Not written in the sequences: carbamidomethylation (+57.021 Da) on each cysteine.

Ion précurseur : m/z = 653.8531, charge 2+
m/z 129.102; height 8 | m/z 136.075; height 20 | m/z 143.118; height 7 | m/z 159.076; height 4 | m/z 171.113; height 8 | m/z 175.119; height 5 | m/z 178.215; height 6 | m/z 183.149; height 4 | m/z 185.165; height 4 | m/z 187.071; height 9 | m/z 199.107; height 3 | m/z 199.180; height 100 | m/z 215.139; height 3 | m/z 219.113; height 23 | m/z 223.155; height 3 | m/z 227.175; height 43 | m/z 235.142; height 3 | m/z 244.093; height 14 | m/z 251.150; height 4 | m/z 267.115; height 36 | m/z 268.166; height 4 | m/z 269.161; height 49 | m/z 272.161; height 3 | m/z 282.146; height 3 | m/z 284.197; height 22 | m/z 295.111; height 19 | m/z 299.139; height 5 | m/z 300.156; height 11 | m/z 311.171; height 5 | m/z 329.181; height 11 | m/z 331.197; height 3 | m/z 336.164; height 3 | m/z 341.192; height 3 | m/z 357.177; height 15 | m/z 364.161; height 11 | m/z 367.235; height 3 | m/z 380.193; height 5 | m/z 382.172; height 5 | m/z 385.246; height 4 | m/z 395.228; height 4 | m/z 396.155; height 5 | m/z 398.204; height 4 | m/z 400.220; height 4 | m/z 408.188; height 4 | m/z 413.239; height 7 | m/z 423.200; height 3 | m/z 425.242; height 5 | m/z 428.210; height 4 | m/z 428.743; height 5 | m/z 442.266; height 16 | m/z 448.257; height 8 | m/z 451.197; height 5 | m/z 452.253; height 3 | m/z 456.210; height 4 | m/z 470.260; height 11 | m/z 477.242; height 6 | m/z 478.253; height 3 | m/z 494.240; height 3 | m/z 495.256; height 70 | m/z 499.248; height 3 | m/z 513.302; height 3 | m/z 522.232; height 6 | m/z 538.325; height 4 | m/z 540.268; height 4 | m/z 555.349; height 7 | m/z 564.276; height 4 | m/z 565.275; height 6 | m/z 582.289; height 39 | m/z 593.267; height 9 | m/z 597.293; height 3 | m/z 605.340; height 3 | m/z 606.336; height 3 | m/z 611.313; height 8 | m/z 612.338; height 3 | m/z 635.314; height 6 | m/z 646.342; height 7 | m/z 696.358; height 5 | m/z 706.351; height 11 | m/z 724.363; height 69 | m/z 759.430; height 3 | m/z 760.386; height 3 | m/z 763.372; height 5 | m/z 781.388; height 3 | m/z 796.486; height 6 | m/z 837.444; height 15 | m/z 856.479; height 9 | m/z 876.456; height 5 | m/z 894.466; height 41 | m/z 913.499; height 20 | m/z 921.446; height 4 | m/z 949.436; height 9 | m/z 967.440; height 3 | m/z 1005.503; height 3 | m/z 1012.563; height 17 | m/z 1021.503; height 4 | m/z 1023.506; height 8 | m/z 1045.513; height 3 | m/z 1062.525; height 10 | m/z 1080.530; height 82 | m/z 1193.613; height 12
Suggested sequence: ILGEGIAASPEHI (99%)
PTMs: none
Calculated mass: 1305.6929 Da
Mass error: -0.9 ppm
Share of listed intensity explained: 65%
Bond coverage: 10 of 12
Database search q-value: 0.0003
Organism: Homo sapiens
Order not shown by the fragments: H12-I13
Peak labels:
* 269.161 = y2
* 398.204 = y3
* 495.256 = y4
* 582.289 = y5
* 724.363 = y7
* 837.444 = y8
* 894.466 = y9
* 1023.506 = y10
* 1080.530 = y11
* 1193.613 = y12
* 227.175 = b2
* 284.197 = b3
* 413.239 = b4
* 470.260 = b5
* 251.150 = y2-H2O
* 380.193 = y3-H2O
* 477.242 = y4-H2O
* 564.276 = y5-H2O
* 635.314 = y6-H2O
* 706.351 = y7-H2O
* 876.456 = y9-H2O
* 1005.503 = y10-H2O
* 1062.525 = y11-H2O
* 395.228 = b4-H2O
* 452.253 = b5-H2O
* 199.180 = a2
* 385.246 = a4
* 442.266 = a5
* 143.118 = int. LG-CO
* 159.076 = int. AS
* 171.113 = int. LG
* 187.071 = int. GE
* 244.093 = int. GEG
* 282.146 = int. LGE-H2O
* 300.156 = int. LGE
* 357.177 = int. LGEG
* 364.161 = int. PEH

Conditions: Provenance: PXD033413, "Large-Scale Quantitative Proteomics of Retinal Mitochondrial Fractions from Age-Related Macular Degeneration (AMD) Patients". Taxon: Homo sapiens. Sample details: material: retinal pigment epithelium, organelle-enriched fraction; clinical group: no AMD (Minnesota Grading System stage 1). The enzyme used for digestion was trypsin. The measurements were made on Orbitrap Fusion Lumos.